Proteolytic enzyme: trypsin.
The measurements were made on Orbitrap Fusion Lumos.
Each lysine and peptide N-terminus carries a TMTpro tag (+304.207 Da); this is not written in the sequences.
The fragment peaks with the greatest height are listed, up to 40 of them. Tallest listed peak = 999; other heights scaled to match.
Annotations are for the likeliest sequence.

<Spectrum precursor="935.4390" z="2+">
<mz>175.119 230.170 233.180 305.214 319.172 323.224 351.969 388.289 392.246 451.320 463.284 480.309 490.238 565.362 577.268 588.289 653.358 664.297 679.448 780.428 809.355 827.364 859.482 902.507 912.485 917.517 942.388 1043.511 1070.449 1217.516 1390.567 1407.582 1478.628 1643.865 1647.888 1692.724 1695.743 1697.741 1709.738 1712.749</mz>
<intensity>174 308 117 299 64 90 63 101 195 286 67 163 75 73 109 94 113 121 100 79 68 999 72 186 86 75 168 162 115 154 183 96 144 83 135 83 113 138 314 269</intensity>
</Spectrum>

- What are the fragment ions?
  y1 +R = 175.12; y3 +GS = 319.17; y6 +GGG = 490.24; y7 +S = 577.27; y8 +S = 664.30; y9 +Y = 827.36; y10 +D = 942.39; y11 +Q = 1070.45; y12 +F = 1217.52; y13 +W[Trp->Kynurenin] = 1407.58; y14 +A = 1478.63; b1 +S = 392.25; b2 +A = 463.28; b3 +W[Trp->Kynurenin] = 653.36; b6 +FQD = 1043.51; b14 = 1695.74; y9-H2O = 809.36; y13-NH3 = 1390.57; whole tag = 305.21

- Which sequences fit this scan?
  SAW[Trp->Kynurenin]FQDYSSGGGGSR
Est. probability: 0.90

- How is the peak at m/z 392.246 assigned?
  Ion b1 is the peak at m/z 392.246: the first residue (S), charge 1+.

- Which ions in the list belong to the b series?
  b1, b2, b3, b6 and b14.